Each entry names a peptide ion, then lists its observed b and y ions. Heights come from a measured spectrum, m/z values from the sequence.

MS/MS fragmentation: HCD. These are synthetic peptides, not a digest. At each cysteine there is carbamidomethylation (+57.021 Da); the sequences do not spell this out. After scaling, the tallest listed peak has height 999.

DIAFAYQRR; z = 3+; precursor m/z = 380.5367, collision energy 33
(175.119,727) = y1
(229.118,98) = b2
(311.675,40) = y4²⁺
(347.193,159) = y5²⁺
(420.727,307) = y6²⁺
(456.246,999) = y7²⁺
(459.279,21) = y3
(622.342,30) = y4
(693.379,62) = y5

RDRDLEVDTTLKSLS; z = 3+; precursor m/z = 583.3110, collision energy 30
(106.050,56) = y1
(219.134,112) = y2
(272.135,274) = b2
(306.166,28) = y3
(393.199,105) = b6²⁺
(434.261,83) = y4
(442.733,24) = b7²⁺
(500.246,459) = b8²⁺
(543.263,33) = b4
(550.770,55) = b9²⁺
(601.294,395) = b10²⁺
(657.836,886) = b11²⁺
(721.884,999) = b12²⁺
(749.440,36) = y7
(765.400,89) = b13²⁺

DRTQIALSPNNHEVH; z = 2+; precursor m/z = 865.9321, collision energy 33
(156.077,521) = y1
(255.145,327) = y2
(384.188,97) = y3
(521.247,87) = y4
(674.342,400) = b12²⁺
(738.863,999) = b13²⁺
(788.397,380) = b14²⁺
(798.447,280) = b7
(808.419,119) = y14²⁺
(846.385,132) = y7
(885.479,255) = b8
(933.417,119) = y8
(1096.575,112) = b10
(1210.617,257) = b11
(1347.676,76) = b12
(1476.719,173) = b13

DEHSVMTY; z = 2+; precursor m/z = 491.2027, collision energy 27
(182.081,999) = y1
(283.129,553) = y2
(382.136,113) = b3
(400.666,71) = b7²⁺
(414.169,17) = y3
(469.168,198) = b4
(568.236,425) = b5
(699.277,552) = b6
(800.324,288) = b7

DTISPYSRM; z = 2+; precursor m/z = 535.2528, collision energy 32
(150.058,17) = y1
(217.082,180) = b2
(327.157,255) = y5²⁺
(330.166,65) = b3
(370.673,34) = y6²⁺
(393.191,33) = y3
(417.198,60) = b4
(556.255,92) = y4
(653.308,907) = y5
(740.340,999) = y6
(853.424,228) = y7

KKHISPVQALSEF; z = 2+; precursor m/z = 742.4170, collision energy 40
(166.086,999) = y1
(257.197,415) = b2
(295.129,77) = y2
(346.216,112) = b6²⁺
(382.161,56) = y3
(394.256,187) = b3
(395.750,222) = b7²⁺
(459.780,445) = b8²⁺
(495.298,479) = b9²⁺
(507.340,390) = b4
(551.840,62) = b10²⁺
(594.372,505) = b5
(691.425,54) = b6
(790.493,336) = b7
(918.552,225) = b8
(989.589,398) = b9
(1102.673,92) = b10